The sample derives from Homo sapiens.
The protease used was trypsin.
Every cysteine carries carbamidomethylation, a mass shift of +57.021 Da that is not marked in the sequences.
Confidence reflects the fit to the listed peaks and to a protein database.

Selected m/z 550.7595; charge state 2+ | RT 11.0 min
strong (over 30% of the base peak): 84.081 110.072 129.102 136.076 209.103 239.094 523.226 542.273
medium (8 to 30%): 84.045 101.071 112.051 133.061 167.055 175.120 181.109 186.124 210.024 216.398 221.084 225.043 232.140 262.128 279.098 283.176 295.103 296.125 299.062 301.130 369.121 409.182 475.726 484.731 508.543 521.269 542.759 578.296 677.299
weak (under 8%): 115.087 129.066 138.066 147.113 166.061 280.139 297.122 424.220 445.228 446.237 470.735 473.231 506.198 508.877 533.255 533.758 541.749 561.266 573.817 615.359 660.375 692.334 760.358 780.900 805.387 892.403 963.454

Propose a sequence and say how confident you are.
HAAENPGKYN
Probability: 99%
Runners-up: -

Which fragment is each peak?
y1 +N at 133.061, y2 +Y at 296.125, y3 +K at 424.220, y5 +PG at 578.296, y6 +N at 692.334, y8 +AE at 892.403, y9 +A at 963.454, b2 +HA at 209.103, b3 +A at 280.139, b4 +E at 409.182, b5 +N at 523.226, b7 +PG at 677.299, b8 +K at 805.387, b9^2+ +Y at 484.731, y2-NH3 at 279.098, y5-NH3 at 561.266, y9-H2O^2+ at 473.231, b3-H2O at 262.128, b5-NH3 at 506.198, b9-H2O^2+ at 475.726, a2 at 181.109, prec-H2O^2+ at 541.749, internal GK at 186.124, internal PGK at 283.176, internal PGKY at 446.237, imm E-H2O at 84.045, imm K-NH3 at 84.081, imm H at 110.072, imm Y at 136.076

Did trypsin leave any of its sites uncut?
Yes; the enzyme missed 1, after K8.